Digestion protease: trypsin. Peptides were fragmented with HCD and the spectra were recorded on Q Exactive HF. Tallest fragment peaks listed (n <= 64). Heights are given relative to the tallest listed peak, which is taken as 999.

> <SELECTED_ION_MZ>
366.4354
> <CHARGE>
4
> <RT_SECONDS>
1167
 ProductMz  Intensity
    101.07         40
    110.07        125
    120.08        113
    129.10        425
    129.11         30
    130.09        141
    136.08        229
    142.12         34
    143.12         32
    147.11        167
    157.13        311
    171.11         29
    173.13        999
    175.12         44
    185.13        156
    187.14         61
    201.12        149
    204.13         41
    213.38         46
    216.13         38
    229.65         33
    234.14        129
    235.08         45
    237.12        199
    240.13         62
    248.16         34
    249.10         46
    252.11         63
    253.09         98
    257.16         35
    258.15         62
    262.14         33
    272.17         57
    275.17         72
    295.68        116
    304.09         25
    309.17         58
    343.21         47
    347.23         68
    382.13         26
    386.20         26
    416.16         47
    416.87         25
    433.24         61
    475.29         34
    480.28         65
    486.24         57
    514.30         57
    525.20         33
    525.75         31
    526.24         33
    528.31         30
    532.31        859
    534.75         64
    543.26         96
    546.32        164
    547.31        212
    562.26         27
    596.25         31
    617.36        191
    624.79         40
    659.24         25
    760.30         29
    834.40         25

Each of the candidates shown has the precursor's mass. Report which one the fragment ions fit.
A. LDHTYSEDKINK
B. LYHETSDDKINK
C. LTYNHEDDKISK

LTYNHEDDKISK, listed as C. The b and y ions that match come to 2 for A, 3 for B and 9 for C.

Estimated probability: 0.99
Annotated peaks: 110.07: imm(H); 129.10: y1-H2O; 130.09: y1-NH3; 136.08: imm(Y); 147.11: y1; 187.14: a2; 216.13: y2-H2O; 229.65: y4-NH3²⁺; 234.14: y2; 295.68: y5²⁺; 347.23: y3; 382.13: int. HED; 416.87: y10³⁺; 486.24: y8²⁺; 534.75: y9-NH3²⁺; 543.26: y9²⁺; 624.79: y10²⁺; 834.40: y7